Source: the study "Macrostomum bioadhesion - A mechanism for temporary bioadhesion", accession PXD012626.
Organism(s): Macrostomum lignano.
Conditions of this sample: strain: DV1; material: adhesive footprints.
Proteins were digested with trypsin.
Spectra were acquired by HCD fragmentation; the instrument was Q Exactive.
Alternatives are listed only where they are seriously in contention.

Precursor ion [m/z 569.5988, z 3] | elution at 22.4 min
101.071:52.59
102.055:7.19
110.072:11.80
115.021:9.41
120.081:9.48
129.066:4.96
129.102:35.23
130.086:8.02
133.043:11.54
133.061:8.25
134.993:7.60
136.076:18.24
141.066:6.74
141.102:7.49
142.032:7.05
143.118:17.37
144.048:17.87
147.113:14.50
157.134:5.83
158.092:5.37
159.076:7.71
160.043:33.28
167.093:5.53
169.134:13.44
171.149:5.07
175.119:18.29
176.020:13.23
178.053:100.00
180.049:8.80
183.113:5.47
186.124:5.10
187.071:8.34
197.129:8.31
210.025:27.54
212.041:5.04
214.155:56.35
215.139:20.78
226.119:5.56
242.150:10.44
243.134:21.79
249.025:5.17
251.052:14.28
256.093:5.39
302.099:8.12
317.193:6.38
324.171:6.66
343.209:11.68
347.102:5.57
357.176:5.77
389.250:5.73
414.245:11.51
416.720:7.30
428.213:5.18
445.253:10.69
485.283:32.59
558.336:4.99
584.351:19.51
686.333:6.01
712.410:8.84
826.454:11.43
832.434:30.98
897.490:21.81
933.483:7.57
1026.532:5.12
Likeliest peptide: (cam)-ALDADC(cam)ATPC(cam)SVNKK
Confidence in the match: likely
Precursor neutral mass: 1705.775 Da
Ions assigned: a1 (101.07), b1 (129.07), y1-H2O (129.10), y1-NH3 (130.09), imm C(cam) (133.04), y1 (147.11), a2 (214.16), b2 (242.15), int DAD (302.10), int ADC(cam) (347.10), b3 (357.18), y3 (389.25), y7(2+) (416.72), b4 (428.21), int PC(cam)SVNK (686.33), y7 (832.43), y8 (933.48)